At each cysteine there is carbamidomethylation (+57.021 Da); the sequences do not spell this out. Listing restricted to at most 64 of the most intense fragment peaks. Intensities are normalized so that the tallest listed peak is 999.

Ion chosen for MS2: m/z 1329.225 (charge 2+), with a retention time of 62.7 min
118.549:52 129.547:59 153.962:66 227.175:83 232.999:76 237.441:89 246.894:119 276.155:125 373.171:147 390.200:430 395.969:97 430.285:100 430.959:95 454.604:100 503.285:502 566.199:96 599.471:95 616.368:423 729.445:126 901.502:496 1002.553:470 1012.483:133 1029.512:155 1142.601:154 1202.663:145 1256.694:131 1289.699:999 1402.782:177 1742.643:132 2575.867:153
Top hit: IVSDQNMQILLLSSLTGDLLLNEK (99%)
Molecular formula: C116H201N29O39S
Share of listed intensity explained: 76%
Cleavages seen: 12 of 23
Taxon: Homo sapiens
Precursor neutral mass: 2656.435 Da
Residues the ladder does not order: I1-I9, S14-L15, G17-D18, E23-K24
What each peak is: 1289.699 (y12+), 503.285 (y4+), 901.502 (y8+), 1002.553 (y9+), 390.200 (y3+), 616.368 (y5+), 1402.782 (y13+), 1029.512 (b9+), 1142.601 (b10+), 373.171 (y3-NH3+), 1202.663 (y11+), 1012.483 (b9-NH3+), 729.445 (y6+), 276.155 (y2+), 227.175 (IL internal)

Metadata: The analysed material came from Homo sapiens. Peptides were generated by digestion with trypsin. Fragmentation technique: HCD.